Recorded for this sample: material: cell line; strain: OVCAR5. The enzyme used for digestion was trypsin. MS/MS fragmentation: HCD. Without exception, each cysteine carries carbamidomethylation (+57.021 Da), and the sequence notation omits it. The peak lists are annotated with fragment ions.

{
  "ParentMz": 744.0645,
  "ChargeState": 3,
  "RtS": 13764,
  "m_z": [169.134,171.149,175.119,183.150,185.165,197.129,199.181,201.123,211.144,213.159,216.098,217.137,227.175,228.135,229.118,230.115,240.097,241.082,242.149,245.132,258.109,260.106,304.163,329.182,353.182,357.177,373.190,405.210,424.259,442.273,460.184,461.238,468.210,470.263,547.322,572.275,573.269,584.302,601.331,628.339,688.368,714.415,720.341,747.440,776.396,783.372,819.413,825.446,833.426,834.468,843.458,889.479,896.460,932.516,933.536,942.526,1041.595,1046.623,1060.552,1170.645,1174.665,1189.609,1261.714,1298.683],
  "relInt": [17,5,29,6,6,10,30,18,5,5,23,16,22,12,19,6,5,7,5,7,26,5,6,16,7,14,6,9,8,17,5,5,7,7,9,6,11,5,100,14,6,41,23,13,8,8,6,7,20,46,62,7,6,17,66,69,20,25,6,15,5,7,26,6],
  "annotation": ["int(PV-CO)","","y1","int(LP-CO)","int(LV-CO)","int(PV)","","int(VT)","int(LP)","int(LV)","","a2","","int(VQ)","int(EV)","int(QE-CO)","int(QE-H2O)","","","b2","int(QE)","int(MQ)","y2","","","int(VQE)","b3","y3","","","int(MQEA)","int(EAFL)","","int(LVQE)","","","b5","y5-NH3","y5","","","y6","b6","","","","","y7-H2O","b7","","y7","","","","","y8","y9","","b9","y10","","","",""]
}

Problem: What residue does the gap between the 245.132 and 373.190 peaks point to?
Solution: The interval measures 128.058 and matches glutamine (Q), residue mass 128.059.

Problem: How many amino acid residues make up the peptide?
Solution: Peptide length = 19 residues.

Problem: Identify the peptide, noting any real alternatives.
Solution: IMQEAFLVQEVVELPVTER - 99%

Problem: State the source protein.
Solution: TBC1 domain family member 10A (TBC1D10A, Q9BXI6), residues 341 to 359.